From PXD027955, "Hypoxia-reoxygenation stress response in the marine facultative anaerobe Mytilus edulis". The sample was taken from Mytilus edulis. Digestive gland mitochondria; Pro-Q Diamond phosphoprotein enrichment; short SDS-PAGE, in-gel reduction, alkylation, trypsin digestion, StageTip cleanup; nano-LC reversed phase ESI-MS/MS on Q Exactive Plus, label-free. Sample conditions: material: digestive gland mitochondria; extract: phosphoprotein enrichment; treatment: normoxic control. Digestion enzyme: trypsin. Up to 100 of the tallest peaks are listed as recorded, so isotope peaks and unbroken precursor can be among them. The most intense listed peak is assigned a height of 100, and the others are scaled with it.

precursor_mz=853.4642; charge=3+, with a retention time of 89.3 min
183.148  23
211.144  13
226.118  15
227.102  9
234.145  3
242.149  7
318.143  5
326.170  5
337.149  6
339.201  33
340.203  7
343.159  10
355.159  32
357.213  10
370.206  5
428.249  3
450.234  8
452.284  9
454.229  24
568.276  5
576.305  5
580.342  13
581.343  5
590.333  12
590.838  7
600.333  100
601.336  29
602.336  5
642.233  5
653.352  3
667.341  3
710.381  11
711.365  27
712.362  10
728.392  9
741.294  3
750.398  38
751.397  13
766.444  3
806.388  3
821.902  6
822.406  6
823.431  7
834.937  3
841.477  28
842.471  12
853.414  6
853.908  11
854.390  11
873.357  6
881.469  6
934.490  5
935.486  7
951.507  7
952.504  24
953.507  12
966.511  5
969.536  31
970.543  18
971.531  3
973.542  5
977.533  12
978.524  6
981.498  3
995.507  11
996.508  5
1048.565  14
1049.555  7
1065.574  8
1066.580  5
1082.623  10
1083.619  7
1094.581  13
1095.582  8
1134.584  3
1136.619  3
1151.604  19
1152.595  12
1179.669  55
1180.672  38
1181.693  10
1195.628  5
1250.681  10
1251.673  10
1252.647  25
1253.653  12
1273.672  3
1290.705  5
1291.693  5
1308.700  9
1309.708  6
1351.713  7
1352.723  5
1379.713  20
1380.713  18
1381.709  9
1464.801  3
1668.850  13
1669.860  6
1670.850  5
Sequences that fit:
1) IKDAPLQDGGVGVEPIQLQPQEVK: 99%
Modified residues: none
Elemental formula: C113H188N30O37
Calculated mass: 2557.3752 Da
Share of listed intensity explained: 68%
Measured neutral mass: 2557.371 Da
Assigned peaks: 183.148 internal PL-CO, 211.144 internal PL, 226.118 internal QP, 227.102 internal EP, 242.149 internal LQ, 326.170 internal VEP, 337.149 internal PQE-H2O, 339.201 b3-H2O, 340.203 b3-H2O iso1, 355.159 internal PQE, 357.213 b3, 370.206 internal QLQ, 428.249 b4, 452.284 internal PIQL, 454.229 internal PLQD, 576.305 b12++, 580.342 internal PIQLQ, 581.343 internal PIQLQ iso1, 590.333 y10++, 590.838 y10++ iso1, 600.333 y5, 601.336 y5 iso1, 602.336 y5 iso2, 710.381 y6-H2O, 711.365 y6-NH3, 728.392 y6, 766.444 b7, 841.477 y7, 881.469 b8, 952.504 y8-NH3, 953.507 y8-NH3 iso1, 969.536 y8, 970.543 y8 iso1, 995.507 b10, 996.508 b10 iso1, 1066.580 a11, 1082.623 y9, 1083.619 y9 iso1, 1094.581 b11, 1095.582 b11 iso1, 1134.584 b12-NH3, 1151.604 b12, 1179.669 y10, 1180.672 y10 iso1, 1250.681 b13, 1290.705 y11-H2O, 1291.693 y11-NH3, 1351.713 a14, 1352.723 a14 iso1, 1379.713 b14, 1380.713 b14 iso1, 1381.709 b14 iso2, 1464.801 y13